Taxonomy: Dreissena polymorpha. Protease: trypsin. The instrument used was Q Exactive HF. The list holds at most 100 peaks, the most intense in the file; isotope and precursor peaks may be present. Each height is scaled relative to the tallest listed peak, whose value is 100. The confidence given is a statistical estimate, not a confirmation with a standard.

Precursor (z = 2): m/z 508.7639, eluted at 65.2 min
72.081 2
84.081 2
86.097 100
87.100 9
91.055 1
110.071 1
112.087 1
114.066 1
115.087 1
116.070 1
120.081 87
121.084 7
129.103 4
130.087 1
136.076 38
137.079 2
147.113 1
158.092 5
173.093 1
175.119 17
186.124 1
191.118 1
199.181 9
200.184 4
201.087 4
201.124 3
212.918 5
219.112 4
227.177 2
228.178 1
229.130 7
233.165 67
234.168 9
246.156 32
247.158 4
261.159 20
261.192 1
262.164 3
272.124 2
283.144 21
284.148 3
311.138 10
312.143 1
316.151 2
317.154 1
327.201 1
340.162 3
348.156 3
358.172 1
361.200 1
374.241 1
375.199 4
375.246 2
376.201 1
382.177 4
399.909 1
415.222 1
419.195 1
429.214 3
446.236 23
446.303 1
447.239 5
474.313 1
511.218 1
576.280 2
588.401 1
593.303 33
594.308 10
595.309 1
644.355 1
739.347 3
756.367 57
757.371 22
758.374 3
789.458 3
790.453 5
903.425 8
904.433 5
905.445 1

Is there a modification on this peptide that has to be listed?
No.

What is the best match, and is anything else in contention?
LFYFAEAR, 99%

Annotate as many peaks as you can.
ion	m/z
imm(L/I)	86.10
imm(F)	120.08
a2	233.17
y6	756.37
imm(Y)	136.08
y5	593.30
y2	246.16
y4	446.24
y6 isotope	757.37
int(FY-CO)	283.14
b2	261.16
y1	175.12
int(FY)	311.14
y5 isotope	594.31
imm(L/I) isotope	87.10
a2 isotope	234.17
y2-NH3	229.13
imm(F) isotope	121.08
y4 isotope	447.24
y1-NH3	158.09
int(YFA)	382.18
int(FA)	219.11
int(AE)	201.09
y3	375.20
y2 isotope	247.16
int(FY-CO) isotope	284.15
b2 isotope	262.16
int(FAE)	348.16
y6-NH3	739.35
y6 2nd isotope	758.37
imm(Y) isotope	137.08
int(AEA)	272.12
y5-NH3	576.28
int(FY) isotope	312.14
imm(R-NH3)	112.09
y3-NH3	358.17
int(YFAE)	511.22
y3 isotope	376.20
int(FA-CO)	191.12
int(AE-CO)	173.09
y5 2nd isotope	595.31
int(FAEA)	419.20

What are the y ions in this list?
y1, y2, y3, y4, y5 and y6.

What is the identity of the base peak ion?
Peak m/z 86.097 -> imm(L/I): the immonium ion of leucine or isoleucine.